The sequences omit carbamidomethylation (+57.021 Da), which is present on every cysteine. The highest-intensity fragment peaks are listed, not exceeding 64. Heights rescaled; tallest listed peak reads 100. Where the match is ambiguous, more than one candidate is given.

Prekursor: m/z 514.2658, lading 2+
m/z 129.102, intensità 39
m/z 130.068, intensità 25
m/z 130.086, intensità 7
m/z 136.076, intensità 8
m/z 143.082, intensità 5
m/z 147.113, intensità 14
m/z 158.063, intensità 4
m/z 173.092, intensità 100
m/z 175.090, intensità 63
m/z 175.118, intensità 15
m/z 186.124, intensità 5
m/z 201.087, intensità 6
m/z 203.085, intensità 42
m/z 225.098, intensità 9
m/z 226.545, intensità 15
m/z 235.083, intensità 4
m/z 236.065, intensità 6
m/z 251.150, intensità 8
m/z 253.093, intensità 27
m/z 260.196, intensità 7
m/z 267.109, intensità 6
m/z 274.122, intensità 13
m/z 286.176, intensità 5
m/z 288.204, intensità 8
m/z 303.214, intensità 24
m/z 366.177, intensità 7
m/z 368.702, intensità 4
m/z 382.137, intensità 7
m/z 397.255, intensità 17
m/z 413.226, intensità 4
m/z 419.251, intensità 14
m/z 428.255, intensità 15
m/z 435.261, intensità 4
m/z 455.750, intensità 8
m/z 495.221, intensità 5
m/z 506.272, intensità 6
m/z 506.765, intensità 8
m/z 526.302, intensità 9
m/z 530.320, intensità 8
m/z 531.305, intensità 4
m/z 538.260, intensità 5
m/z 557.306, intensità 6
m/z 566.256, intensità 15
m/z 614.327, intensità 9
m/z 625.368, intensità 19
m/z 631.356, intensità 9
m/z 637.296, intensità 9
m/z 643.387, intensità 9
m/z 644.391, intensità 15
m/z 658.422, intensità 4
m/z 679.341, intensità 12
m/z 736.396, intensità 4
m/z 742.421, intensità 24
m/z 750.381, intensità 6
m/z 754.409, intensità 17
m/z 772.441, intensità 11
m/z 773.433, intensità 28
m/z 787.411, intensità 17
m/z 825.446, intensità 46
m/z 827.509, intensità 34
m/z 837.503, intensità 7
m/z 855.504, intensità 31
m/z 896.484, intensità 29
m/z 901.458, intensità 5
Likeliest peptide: MAAEVEHIK
Confidence in the match: secure, 99%
Molecular formula: C44H74N12O14S; Monoisotopic mass: 1026.5168 Da; Precursor error: +0.2 ppm; Explained intensity: 36%; Bonds covered: 8 of 8; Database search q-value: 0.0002; Organism: Fervidobacterium pennivorans; Observed mass: 1026.517 Da
Interpreted peaks:
m/z 129.102, intensità 39 <y(1)-H2O>
m/z 130.068, intensità 25 <unknown>
m/z 130.086, intensità 7 <y(1)-NH3>
m/z 136.076, intensità 8 <unknown>
m/z 143.082, intensità 5 <unknown>
m/z 147.113, intensità 14 <y(1)>
m/z 158.063, intensità 4 <unknown>
m/z 173.092, intensità 100 <unknown>
m/z 175.090, intensità 63 <a(2)>
m/z 175.118, intensità 15 <unknown>
m/z 186.124, intensità 5 <unknown>
m/z 201.087, intensità 6 <unknown>
m/z 203.085, intensità 42 <b(2)>
m/z 225.098, intensità 9 <unknown>
m/z 226.545, intensità 15 <unknown>
m/z 235.083, intensità 4 <unknown>
m/z 236.065, intensità 6 <unknown>
m/z 251.150, intensità 8 <unknown>
m/z 253.093, intensità 27 <unknown>
m/z 260.196, intensità 7 <y(2)>
m/z 267.109, intensità 6 <unknown>
m/z 274.122, intensità 13 <b(3)>
m/z 286.176, intensità 5 <unknown>
m/z 288.204, intensità 8 <unknown>
m/z 303.214, intensità 24 <unknown>
m/z 366.177, intensità 7 <int. VEH>
m/z 368.702, intensità 4 <y(6)-H2O²⁺>
m/z 382.137, intensità 7 <unknown>
m/z 397.255, intensità 17 <y(3)>
m/z 413.226, intensità 4 <y(7)²⁺>
m/z 419.251, intensità 14 <unknown>
m/z 428.255, intensità 15 <unknown>
m/z 435.261, intensità 4 <unknown>
m/z 455.750, intensità 8 <unknown>
m/z 495.221, intensità 5 <int. EVEH>
m/z 506.272, intensità 6 <unknown>
m/z 506.765, intensità 8 <unknown>
m/z 526.302, intensità 9 <y(4)>
m/z 530.320, intensità 8 <unknown>
m/z 531.305, intensità 4 <unknown>
m/z 538.260, intensità 5 <unknown>
m/z 557.306, intensità 6 <unknown>
m/z 566.256, intensità 15 <unknown>
m/z 614.327, intensità 9 <unknown>
m/z 625.368, intensità 19 <y(5)>
m/z 631.356, intensità 9 <unknown>
m/z 637.296, intensità 9 <unknown>
m/z 643.387, intensità 9 <unknown>
m/z 644.391, intensità 15 <unknown>
m/z 658.422, intensità 4 <unknown>
m/z 679.341, intensità 12 <unknown>
m/z 736.396, intensità 4 <y(6)-H2O>
m/z 742.421, intensità 24 <unknown>
m/z 750.381, intensità 6 <unknown>
m/z 754.409, intensità 17 <y(6)>
m/z 772.441, intensità 11 <unknown>
m/z 773.433, intensità 28 <unknown>
m/z 787.411, intensità 17 <unknown>
m/z 825.446, intensità 46 <y(7)>
m/z 827.509, intensità 34 <unknown>
m/z 837.503, intensità 7 <unknown>
m/z 855.504, intensità 31 <unknown>
m/z 896.484, intensità 29 <y(8)>
m/z 901.458, intensità 5 <unknown>

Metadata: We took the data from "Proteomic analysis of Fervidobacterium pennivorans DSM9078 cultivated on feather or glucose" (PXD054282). organism=Fervidobacterium pennivorans DSM 9078. Experimental condition: strain: DSM 9078; genome: CP003260. Digestion of the proteins employed trypsin. Instrument = Orbitrap Exploris 480.